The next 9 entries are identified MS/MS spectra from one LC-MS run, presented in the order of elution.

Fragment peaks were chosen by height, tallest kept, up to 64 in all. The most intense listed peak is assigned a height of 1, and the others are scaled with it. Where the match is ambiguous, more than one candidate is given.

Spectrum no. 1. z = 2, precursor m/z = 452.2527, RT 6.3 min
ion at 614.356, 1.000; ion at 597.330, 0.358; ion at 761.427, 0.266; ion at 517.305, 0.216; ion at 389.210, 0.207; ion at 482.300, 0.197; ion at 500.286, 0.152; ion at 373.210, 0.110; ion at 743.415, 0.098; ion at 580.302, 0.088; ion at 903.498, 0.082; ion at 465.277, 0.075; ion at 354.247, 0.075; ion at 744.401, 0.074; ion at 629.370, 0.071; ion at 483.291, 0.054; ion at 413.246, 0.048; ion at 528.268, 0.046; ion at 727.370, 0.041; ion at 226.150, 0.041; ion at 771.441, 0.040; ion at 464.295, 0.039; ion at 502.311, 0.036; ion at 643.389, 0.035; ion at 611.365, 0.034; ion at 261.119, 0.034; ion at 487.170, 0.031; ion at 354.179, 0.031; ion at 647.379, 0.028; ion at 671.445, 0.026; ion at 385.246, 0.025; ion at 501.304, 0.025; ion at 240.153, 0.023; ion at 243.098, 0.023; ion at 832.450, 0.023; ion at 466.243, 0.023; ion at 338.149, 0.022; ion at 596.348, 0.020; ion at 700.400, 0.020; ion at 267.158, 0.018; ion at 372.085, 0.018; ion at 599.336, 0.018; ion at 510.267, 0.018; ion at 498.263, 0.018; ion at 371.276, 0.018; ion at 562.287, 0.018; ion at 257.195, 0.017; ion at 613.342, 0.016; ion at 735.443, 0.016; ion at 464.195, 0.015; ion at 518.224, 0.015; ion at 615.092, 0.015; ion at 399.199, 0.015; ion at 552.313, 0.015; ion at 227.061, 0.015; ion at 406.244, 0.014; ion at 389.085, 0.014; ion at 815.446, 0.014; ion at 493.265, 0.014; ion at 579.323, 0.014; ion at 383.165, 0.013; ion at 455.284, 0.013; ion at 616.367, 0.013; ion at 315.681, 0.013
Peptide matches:
1. AAFPKKQN - very high, 99%
Fragment annotation: 257.20 [KK internal], 261.12 [y2], 354.25 [PKK internal], 389.21 [y3], 498.26 [b5-NH3], 500.29 [y4-NH3], 517.31 [y4], 597.33 [y5-NH3], 614.36 [y5], 643.39 [b6], 744.40 [y6-NH3], 761.43 [y6], 771.44 [b7], 815.45 [y7-NH3], 832.45 [y7], 903.50 [p]

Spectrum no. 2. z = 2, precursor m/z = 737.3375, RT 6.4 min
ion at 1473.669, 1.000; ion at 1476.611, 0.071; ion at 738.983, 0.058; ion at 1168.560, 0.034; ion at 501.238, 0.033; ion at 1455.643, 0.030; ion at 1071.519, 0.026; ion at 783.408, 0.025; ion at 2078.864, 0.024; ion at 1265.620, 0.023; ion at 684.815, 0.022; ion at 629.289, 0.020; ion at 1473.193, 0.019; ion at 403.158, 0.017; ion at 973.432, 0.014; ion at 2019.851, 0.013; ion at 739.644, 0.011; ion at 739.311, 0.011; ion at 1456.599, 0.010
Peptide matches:
1. SEQRPGKSSGGPPCS - high, 90%
Fragment annotation: 403.16 [y4], 501.24 [b4], 629.29 [y13++], 684.82 [b14++], 783.41 [b7], 973.43 [y11], 1071.52 [b11], 1168.56 [b12], 1265.62 [b13], 1473.67 [p]

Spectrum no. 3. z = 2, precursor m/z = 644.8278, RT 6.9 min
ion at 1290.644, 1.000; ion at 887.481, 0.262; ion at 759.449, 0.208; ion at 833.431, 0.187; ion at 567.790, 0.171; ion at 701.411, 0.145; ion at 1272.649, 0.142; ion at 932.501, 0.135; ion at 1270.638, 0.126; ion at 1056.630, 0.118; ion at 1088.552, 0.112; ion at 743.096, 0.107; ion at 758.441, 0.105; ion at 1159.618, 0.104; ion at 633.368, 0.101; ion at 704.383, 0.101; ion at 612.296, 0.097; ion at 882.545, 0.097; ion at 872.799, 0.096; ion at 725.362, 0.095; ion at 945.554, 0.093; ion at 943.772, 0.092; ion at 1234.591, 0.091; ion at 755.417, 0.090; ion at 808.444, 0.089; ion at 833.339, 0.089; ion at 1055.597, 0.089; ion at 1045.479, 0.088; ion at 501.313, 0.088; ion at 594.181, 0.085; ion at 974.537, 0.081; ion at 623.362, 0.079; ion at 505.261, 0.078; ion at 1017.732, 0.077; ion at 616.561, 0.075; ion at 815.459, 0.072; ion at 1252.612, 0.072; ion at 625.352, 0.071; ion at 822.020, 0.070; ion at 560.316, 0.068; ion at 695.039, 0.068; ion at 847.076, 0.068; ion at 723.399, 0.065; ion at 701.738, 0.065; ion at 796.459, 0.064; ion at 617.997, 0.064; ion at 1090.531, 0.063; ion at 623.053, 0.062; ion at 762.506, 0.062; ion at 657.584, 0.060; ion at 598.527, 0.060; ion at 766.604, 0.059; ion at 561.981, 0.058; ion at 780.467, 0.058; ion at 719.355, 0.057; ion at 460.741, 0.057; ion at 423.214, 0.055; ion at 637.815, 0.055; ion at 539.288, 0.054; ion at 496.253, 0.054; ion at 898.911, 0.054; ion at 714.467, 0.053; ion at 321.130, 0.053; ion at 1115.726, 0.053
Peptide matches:
1. EANSEGSLTRPK - high, 90%
Fragment annotation: 501.31 [y4], 701.41 [y6], 758.44 [y7], 887.48 [y8], 974.54 [y9], 1045.48 [b10], 1088.55 [y10], 1159.62 [y11]

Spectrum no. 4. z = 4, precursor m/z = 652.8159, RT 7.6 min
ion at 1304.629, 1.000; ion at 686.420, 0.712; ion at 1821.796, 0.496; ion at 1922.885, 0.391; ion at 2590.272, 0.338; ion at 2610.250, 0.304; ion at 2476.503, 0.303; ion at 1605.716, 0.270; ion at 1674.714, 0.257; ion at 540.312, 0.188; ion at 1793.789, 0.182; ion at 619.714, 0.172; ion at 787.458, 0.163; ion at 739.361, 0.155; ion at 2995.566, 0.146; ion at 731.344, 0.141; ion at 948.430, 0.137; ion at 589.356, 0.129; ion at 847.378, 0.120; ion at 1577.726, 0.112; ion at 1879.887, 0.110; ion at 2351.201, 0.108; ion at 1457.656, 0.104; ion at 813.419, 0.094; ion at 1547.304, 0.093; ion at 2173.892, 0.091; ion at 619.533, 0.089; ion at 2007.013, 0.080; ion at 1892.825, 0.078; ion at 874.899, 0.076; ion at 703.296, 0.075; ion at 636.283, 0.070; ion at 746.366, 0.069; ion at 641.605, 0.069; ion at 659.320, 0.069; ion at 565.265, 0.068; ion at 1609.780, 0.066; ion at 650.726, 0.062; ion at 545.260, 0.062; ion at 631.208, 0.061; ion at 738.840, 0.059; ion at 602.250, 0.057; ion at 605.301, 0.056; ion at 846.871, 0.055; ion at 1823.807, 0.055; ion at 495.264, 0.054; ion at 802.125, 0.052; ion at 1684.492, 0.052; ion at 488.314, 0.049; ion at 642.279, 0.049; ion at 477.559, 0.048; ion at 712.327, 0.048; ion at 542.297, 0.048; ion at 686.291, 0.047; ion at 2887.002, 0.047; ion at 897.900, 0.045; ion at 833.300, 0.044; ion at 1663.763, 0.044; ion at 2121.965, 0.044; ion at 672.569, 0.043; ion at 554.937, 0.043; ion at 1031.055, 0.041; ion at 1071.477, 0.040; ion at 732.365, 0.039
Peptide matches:
1. STREAWTDGRQSTESETPTKNVK - high, 90%
Fragment annotation: 488.31 [y4], 540.31 [PTKNV internal], 545.26 [b5], 589.36 [y5], 636.28 [b11-NH3++], 641.61 [b17+++], 686.42 [y6], 731.34 [b6], 738.84 [b13++], 787.46 [y7], 846.87 [b15++], 1304.63 [p++], 1577.73 [a14], 1605.72 [b14], 1674.71 [b15-H2O], 1793.79 [a16], 1821.80 [b16], 1922.89 [b17]

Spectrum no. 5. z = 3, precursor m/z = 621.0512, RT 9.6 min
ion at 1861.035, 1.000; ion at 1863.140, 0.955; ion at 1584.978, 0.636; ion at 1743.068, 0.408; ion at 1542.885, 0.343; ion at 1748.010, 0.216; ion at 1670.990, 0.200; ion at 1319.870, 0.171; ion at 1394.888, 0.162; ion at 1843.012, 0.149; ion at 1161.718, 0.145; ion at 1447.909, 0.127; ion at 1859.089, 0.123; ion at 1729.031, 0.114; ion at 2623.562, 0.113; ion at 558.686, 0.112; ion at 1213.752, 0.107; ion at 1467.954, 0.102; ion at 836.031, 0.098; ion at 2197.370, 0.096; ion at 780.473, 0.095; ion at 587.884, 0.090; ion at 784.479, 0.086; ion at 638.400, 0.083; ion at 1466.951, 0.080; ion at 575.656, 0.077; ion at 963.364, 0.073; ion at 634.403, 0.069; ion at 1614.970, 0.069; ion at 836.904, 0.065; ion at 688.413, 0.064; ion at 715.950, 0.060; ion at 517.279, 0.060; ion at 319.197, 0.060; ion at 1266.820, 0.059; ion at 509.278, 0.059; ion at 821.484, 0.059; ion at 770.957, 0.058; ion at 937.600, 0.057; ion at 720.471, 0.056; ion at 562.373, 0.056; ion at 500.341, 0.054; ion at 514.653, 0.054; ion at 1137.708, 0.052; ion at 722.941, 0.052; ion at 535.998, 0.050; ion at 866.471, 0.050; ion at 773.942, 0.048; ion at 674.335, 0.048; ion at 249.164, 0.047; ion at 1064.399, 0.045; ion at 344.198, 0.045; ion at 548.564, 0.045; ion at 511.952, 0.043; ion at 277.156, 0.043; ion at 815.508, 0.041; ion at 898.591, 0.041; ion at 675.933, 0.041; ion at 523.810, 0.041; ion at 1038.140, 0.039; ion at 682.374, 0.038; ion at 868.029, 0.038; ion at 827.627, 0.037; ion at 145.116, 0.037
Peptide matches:
1. LYFKLRPKKTPAVKAT - high, 90%
Fragment annotation: 249.16 [a2], 277.16 [b2], 319.20 [y3], 587.88 [b9++], 638.40 [b10++], 784.48 [y14-NH3++], 815.51 [y8], 836.03 [b14++], 1584.98 [y14]

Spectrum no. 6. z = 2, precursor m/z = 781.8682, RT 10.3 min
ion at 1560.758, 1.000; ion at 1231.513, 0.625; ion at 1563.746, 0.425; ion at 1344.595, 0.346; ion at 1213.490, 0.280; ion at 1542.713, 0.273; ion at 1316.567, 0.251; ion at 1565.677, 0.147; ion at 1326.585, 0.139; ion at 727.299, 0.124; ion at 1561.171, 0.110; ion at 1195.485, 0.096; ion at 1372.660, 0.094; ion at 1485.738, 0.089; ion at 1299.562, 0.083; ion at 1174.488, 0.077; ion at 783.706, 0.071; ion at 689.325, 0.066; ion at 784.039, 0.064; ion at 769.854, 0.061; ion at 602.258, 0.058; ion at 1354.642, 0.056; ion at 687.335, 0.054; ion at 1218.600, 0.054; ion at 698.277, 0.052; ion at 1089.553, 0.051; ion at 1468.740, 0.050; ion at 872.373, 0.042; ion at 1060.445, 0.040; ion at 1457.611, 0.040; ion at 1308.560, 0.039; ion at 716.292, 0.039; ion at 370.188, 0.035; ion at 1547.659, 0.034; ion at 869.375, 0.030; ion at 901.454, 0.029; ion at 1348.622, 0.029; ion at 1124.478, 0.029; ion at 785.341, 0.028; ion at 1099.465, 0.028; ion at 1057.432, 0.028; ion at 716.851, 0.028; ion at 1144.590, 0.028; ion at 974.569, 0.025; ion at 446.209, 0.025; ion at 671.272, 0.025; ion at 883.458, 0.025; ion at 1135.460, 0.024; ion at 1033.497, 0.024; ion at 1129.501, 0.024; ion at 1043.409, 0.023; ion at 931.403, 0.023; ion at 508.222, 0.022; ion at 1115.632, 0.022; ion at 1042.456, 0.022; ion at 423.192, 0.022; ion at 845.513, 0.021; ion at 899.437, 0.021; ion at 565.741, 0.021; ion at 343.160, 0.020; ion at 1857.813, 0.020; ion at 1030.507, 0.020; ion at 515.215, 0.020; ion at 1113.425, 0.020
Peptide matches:
1. SSAVTSHDSSTNGLIS - high, 90%
Fragment annotation: 785.34 [b8], 872.37 [b9], 1042.46 [b11-H2O], 1060.45 [b11], 1174.49 [b12], 1213.49 [b13-H2O], 1231.51 [b13], 1326.59 [b14-H2O], 1344.60 [b14]

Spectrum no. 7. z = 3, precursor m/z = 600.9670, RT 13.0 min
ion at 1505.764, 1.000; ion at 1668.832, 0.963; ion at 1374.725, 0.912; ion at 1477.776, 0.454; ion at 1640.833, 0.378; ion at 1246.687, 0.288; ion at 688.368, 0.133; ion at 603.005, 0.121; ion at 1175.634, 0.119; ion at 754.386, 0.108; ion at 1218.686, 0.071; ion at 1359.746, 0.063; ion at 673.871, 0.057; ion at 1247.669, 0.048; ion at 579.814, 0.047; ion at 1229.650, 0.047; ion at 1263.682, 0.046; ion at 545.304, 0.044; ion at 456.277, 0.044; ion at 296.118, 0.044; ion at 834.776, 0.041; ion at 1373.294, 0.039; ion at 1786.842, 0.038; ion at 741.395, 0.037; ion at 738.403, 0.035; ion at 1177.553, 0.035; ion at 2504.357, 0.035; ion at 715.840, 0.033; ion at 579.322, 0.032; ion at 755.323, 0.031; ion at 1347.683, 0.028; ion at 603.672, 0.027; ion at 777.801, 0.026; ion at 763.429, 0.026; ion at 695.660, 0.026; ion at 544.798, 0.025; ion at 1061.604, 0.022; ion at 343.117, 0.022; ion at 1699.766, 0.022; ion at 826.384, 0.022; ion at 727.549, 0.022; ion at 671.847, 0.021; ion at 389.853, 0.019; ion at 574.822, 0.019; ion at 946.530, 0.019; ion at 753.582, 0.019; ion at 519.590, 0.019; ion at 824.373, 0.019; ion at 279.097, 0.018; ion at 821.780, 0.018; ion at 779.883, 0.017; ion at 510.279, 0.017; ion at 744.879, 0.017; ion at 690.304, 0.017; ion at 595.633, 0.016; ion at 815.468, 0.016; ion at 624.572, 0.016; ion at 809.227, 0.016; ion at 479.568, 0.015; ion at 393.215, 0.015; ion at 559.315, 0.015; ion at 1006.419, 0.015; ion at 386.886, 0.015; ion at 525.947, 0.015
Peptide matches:
1. WRIAPRPPNSAQMYN - very high, 99%
Fragment annotation: 279.10 [y2-NH3], 296.12 [y2], 456.28 [b3], 510.28 [b4-NH3], 544.80 [b9++], 579.32 [b10-H2O++], 579.81 [b10-NH3++], 744.88 [b13-NH3++], 763.43 [b6-NH3], 1175.63 [b10], 1177.55 [y10], 1229.65 [b11-NH3], 1246.69 [b11], 1374.73 [b12], 1477.78 [a13], 1505.76 [b13], 1640.83 [a14], 1668.83 [b14]

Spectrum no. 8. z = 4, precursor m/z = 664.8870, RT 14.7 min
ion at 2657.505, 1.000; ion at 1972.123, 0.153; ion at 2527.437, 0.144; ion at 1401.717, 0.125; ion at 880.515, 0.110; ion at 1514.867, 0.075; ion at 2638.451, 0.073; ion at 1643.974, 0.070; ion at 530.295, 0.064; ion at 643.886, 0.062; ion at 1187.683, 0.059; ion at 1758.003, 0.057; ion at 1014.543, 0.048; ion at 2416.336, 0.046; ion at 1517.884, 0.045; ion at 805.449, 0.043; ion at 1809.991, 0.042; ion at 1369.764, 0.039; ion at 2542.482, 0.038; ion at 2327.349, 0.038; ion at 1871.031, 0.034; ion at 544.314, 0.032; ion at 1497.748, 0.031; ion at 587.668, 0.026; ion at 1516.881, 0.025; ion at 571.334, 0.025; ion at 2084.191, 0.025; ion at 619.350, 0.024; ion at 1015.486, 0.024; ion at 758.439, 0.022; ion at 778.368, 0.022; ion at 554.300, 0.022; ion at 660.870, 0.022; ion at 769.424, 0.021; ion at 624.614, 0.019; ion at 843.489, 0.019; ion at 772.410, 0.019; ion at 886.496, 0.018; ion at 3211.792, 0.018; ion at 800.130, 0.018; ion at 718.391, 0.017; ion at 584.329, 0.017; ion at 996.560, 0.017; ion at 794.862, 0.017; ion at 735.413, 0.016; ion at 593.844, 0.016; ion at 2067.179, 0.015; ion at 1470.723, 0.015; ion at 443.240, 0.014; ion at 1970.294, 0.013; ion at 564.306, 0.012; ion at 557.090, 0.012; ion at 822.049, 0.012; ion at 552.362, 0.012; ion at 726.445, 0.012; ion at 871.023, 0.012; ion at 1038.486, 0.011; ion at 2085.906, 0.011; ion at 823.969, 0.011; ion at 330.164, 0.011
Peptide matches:
1. (+42.01)-SLSNKLTLDKLDVKGKRVVMRVD - high, 90%
Fragment annotation: 330.16 [b3], 530.30 [y9++], 554.30 [b5-H2O], 619.35 [b11-H2O++], 643.89 [y11++], 718.39 [y6], 735.41 [b13++], 769.42 [b7-NH3], 805.45 [y21+++], 1014.54 [b9], 1187.68 [y10], 1514.87 [y13], 1758.00 [y15], 1972.12 [y17], 2067.18 [y18-H2O], 2327.35 [y20], 2527.44 [y22]

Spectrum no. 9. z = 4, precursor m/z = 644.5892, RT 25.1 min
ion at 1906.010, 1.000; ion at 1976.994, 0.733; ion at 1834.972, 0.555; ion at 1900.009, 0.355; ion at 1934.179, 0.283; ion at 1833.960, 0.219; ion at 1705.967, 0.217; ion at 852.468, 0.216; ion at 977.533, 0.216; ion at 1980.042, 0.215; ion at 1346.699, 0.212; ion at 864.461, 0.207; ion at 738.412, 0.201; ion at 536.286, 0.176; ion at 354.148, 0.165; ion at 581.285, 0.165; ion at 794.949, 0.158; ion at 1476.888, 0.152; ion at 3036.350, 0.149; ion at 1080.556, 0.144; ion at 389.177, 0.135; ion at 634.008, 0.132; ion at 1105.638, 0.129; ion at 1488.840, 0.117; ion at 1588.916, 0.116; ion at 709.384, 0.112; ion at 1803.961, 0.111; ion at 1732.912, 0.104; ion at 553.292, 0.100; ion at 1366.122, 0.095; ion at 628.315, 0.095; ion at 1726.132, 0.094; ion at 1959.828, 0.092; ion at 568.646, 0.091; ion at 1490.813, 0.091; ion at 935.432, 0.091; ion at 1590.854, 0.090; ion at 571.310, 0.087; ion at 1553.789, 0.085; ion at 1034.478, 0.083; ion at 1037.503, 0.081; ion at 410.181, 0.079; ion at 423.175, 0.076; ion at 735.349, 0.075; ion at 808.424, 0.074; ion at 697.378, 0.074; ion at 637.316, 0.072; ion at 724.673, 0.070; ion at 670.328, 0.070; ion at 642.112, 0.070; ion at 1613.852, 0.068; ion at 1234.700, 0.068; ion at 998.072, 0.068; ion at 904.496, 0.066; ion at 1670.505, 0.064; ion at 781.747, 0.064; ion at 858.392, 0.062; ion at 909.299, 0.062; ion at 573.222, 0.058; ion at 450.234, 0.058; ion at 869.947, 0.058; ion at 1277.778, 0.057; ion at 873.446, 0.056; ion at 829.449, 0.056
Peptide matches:
1. ELENLAAMDLELQKIAEKFSQR-(-0.98) - high, 90%
Fragment annotation: 536.29 [y4], 568.65 [y14+++], 581.29 [b5-H2O], 670.33 [b6], 697.38 [y18+++], 738.41 [y12++], 794.95 [y13++], 852.47 [y14++], 864.46 [y7], 977.53 [y8], 1105.64 [y9], 1588.92 [y13], 1834.97 [y15], 1906.01 [y16]

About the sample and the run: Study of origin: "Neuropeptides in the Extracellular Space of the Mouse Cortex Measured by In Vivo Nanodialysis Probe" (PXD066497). The specimen is from Mus musculus. Neuropeptides in the extracellular space of mouse primary somatosensory cortex were sampled in vivo with a membrane-free silicon nanodialysis probe and analysed by LC-MS (DDA-PASEF discovery, PRM-PASEF targeted). Somatosensory cortex tissue extracts were analysed by DDA to build a spectral library and to compare peptides with local mRNA expression. Peptides analyzed as is, no protease digest. MS/MS acquired on timsTOF Pro.